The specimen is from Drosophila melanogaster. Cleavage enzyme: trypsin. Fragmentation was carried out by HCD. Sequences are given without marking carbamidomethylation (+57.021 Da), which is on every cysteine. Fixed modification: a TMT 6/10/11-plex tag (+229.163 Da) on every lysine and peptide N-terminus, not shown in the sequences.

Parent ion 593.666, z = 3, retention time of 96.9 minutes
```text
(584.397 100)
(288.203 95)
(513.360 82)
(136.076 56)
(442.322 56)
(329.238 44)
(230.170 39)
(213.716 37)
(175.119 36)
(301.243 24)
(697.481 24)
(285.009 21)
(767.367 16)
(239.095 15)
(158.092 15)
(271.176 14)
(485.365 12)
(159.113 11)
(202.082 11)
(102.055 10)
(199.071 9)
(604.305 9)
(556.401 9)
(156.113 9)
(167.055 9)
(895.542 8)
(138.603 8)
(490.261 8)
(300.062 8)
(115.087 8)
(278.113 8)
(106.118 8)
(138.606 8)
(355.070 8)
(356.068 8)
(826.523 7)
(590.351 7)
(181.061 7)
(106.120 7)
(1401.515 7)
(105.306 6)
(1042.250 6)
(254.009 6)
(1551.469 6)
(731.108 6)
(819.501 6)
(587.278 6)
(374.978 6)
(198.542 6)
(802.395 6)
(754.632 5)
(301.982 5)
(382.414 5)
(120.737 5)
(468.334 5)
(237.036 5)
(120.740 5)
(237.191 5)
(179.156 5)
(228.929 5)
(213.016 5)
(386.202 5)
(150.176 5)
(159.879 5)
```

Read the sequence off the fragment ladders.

Charge 3+ and m/z 593.666 put the neutral mass of the precursor at 1777.976 Da.

y ions in order from the C-terminus, measured from water plus a proton (19.018):
y1 175.119: +156.101 = R
y2 288.203: +113.084 = L/I
y4 490.261: +202.058 = a gap (could be A + M, or D + S, in either order)
y5 604.305: +114.044 = N
y6 767.367: +163.062 = Y
From the end of the y ladder to the whole peptide (MH+): 1011.62 = a gap that this step does not resolve

b ladder as read from the N-terminus, with a proton (1.007) as the base:
b1 329.238: +328.231 = V with the terminal +229.16
b2 442.322: +113.084 = L/I
b3 513.360: +71.038 = A
b4 584.397: +71.037 = A
b5 697.481: +113.084 = L/I
b6 826.523: +129.042 = E

Joining the ladders at b 826.523 and y 767.367: 186.10 = a gap (could be S + V, in either order)

Combined: VLAALE[gap 186.10]YN[gap 202.058]LR. These steps give only the mass of each gap. Read L as L or I.

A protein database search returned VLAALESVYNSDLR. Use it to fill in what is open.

Gap 186.10 -> SV (186.100)
Gap 202.058 -> SD (202.059)
The peptide's calculated mass is 1777.978 Da.

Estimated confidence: near certain
Matched peaks: 102.055 is immonium E, 136.076 is immonium Y, 158.092 is y1-NH3, 175.119 is y1, 202.082 is internal NS, 230.170 is tag ion, 271.176 is y2-NH3, 278.113 is internal YN, 288.203 is y2, 301.243 is a1, 329.238 is b1, 386.202 is y3-NH3, 442.322 is b2, 485.365 is a3, 490.261 is y4, 513.360 is b3, 556.401 is a4, 584.397 is b4, 587.278 is y5-NH3, 604.305 is y5, 697.481 is b5, 767.367 is y6, 826.523 is b6, 895.542 is b7-H2O